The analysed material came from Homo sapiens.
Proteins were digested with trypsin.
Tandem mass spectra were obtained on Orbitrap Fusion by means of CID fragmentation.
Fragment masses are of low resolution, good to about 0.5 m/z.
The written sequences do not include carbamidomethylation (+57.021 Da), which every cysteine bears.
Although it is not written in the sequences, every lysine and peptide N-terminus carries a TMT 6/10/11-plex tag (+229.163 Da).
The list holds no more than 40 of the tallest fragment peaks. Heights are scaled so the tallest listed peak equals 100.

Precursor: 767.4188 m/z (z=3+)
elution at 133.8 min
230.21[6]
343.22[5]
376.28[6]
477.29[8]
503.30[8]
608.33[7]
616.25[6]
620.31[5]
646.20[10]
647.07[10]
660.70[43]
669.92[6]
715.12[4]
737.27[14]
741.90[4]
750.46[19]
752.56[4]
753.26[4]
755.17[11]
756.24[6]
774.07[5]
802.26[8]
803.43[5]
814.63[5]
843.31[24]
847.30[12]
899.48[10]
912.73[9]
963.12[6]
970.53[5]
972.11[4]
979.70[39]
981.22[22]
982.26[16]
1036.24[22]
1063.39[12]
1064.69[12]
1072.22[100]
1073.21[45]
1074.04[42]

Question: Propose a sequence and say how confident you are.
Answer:
  LCIGECKPEFMTK, secure

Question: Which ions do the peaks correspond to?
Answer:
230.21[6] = ?
343.22[5] = b1
376.28[6] = y1
477.29[8] = y2
503.30[8] = b2
608.33[7] = y3
616.25[6] = b3
620.31[5] = ?
646.20[10] = ?
647.07[10] = ?
660.70[43] = b7^2
669.92[6] = y7^2
715.12[4] = ?
737.27[14] = ?
741.90[4] = ?
750.46[19] = ?
752.56[4] = ?
753.26[4] = ?
755.17[11] = ?
756.24[6] = ?
774.07[5] = ?
802.26[8] = b5
803.43[5] = b5 isotope
814.63[5] = y9^2
843.31[24] = y10^2
847.30[12] = b10^2
899.48[10] = y11^2
912.73[9] = b11^2
963.12[6] = b12^2
970.53[5] = y12-H2O^2
972.11[4] = ?
979.70[39] = y12^2
981.22[22] = ?
982.26[16] = ?
1036.24[22] = ?
1063.39[12] = ?
1064.69[12] = ?
1072.22[100] = ?
1073.21[45] = ?
1074.04[42] = ?

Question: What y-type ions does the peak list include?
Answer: y1, y2, y3, y7, y9, y10, y11 and y12.

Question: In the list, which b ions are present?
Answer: b1, b2, b3, b5, b7, b10, b11 and b12.

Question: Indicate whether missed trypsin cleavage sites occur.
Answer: Missed sites: 0.